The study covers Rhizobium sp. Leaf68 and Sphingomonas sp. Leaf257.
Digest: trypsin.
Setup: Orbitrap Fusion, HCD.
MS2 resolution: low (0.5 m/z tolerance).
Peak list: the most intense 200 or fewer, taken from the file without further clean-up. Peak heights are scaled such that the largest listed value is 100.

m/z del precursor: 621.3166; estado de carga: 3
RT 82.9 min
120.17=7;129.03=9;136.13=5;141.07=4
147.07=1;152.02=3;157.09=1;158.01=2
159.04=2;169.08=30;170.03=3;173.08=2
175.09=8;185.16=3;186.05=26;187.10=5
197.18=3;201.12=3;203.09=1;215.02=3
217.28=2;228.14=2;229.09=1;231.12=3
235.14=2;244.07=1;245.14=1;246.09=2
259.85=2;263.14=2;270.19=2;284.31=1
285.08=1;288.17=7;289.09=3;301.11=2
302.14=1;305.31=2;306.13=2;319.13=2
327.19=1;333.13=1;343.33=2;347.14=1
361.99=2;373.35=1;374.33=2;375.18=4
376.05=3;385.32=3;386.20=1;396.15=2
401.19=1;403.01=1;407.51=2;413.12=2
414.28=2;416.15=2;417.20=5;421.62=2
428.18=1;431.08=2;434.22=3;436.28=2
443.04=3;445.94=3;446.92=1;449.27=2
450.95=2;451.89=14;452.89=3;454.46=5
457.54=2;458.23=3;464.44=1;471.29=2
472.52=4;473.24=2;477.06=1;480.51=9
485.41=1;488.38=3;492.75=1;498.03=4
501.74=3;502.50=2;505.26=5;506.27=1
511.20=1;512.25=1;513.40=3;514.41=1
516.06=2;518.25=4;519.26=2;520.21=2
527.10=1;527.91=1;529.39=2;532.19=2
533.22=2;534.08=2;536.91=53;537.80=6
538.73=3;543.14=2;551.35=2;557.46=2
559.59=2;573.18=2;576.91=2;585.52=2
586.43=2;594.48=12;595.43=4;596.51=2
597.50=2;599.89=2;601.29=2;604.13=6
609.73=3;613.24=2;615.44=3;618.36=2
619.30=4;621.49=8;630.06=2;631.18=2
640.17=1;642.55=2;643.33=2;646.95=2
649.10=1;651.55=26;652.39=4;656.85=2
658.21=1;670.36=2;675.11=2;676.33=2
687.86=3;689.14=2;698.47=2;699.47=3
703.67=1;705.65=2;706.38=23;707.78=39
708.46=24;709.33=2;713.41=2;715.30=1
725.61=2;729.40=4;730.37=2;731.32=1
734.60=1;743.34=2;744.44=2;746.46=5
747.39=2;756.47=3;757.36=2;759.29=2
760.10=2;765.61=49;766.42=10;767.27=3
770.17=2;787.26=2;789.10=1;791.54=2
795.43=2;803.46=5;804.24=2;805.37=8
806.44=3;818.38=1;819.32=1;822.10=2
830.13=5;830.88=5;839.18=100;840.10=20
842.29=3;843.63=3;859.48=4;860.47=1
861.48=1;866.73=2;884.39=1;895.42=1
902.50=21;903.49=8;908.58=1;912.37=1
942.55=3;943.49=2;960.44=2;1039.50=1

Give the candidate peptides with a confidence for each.
GQFDLNDLRGQLAQMR (very strong)

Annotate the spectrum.
| m/z | ion |
|---|---|
| 120.17 | imm F |
| 169.08 | b2-NH3 |
| 175.09 | y1 |
| 186.05 | b2 |
| 306.13 | y2 |
| 434.22 | y3 |
| 480.51 | y8(2+) |
| 505.26 | y4 |
| 506.27 | y4 isotope |
| 536.91 | y9(2+) |
| 594.48 | y10(2+) |
| 618.36 | y5 |
| 651.55 | y11(2+) |
| 707.78 | y12(2+) |
| 746.46 | y6 |
| 747.39 | y6 isotope |
| 765.61 | y13(2+) |
| 803.46 | y7 |
| 839.18 | y14(2+) |

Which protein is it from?
Signal recognition particle protein (ffh, A0ABU5LNY2, Sphingomonas sanguinis), residues 330 to 345.

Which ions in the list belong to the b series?
b2.

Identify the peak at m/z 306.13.
The ion y2 gives the peak at m/z 306.13; it corresponds to the last 2 residues (MR), charge 1+.